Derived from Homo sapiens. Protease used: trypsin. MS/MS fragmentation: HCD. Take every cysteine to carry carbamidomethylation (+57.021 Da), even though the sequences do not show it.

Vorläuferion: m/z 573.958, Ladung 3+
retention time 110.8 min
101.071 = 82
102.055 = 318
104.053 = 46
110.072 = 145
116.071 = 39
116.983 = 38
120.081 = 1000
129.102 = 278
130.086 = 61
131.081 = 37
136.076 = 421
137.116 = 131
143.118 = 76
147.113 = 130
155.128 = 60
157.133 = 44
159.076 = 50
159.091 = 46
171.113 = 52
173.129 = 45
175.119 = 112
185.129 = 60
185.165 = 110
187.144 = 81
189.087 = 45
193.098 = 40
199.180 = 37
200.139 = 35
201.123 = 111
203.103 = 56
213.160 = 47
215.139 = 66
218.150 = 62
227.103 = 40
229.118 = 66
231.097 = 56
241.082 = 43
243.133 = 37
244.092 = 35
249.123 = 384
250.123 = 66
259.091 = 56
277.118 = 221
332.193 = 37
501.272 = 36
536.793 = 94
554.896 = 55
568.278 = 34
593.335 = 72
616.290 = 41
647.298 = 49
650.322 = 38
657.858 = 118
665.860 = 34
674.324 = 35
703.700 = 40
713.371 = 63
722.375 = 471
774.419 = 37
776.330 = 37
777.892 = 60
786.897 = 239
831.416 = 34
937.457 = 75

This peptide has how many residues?
Number of residues: 15.

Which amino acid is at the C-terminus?
Lysine (K).

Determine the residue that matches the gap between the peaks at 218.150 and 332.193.
A gap of 114.043 fits asparagine (N), residue mass 114.043.

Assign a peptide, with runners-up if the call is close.
FEEELAAREAELNAK
Assignment confidence: very high

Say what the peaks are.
[(102.055, "imm E"), (120.081, "imm F"), (129.102, "y1-H2O"), (130.086, "y1-NH3"), (147.113, "y1"), (157.133, "LA-CO internal"), (185.129, "LA internal"), (200.139, "y2-H2O"), (201.123, "y2-NH3"), (215.139, "EL-CO internal"), (218.150, "y2"), (231.097, "EE-CO internal"), (241.082, "EE-H2O internal"), (243.133, "EL internal"), (249.123, "a2"), (259.091, "EE internal"), (277.118, "b2"), (332.193, "y3"), (501.272, "y9 2+"), (536.793, "y10 2+"), (568.278, "precursor-NH3 3+"), (593.335, "y11 2+"), (657.858, "y12 2+"), (713.371, "y13-H2O 2+"), (722.375, "y13 2+"), (777.892, "y14-H2O 2+"), (786.897, "y14 2+")]

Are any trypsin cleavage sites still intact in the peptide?
Missed after R8; count 1.

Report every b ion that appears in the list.
b2.

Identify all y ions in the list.
y1, y2, y3, y9, y10, y11, y12, y13 and y14.

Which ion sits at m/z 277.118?
The annotation at m/z 277.118 is b2, which stands for the first 2 residues (FE), charge 1+.